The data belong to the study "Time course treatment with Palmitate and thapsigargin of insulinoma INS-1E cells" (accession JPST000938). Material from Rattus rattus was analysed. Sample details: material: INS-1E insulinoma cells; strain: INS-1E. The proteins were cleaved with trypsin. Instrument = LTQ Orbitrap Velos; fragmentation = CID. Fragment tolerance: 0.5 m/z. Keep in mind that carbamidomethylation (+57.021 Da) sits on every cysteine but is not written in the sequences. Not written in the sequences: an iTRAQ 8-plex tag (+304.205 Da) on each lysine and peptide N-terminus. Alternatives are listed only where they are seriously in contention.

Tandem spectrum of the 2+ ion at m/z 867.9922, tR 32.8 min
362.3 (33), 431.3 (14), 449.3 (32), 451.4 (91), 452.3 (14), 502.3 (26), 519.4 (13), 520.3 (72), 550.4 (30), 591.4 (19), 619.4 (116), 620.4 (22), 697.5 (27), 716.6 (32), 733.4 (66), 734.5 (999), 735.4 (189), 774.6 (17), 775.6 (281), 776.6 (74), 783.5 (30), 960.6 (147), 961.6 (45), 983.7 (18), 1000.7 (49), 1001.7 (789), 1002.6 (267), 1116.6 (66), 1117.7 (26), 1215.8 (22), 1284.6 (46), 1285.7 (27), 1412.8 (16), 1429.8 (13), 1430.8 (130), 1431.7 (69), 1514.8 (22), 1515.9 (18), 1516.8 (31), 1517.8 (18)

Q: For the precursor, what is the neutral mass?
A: Neutral mass = 2 × (m/z − 1.00728) = 1733.970 Da.

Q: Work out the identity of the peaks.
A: y1 +K (451.4), y2 +V (550.4), y4 +PQ (775.6), y6 +PE (1001.7), y7 +D (1116.6), y8 +V (1215.8), b1 +G (362.3), b2 +S (449.3), b3 +A (520.3), b4 +V (619.4), b5 +D (734.5), b7 +PE (960.6), b10 +PQV (1284.6), y6-H2O (983.7), b2-H2O (431.3), b3-H2O (502.3), b5-H2O (716.6), a4 (591.4), y1 isotope (452.3), b4 isotope (620.4), b5 isotope (735.4), y4 isotope (776.6), b7 isotope (961.6), y6 isotope (1002.6), y7 isotope (1117.7), b10 isotope (1285.7)

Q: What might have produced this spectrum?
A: GSAVDPEPQVK
Confidence: high
Alternative assignments: none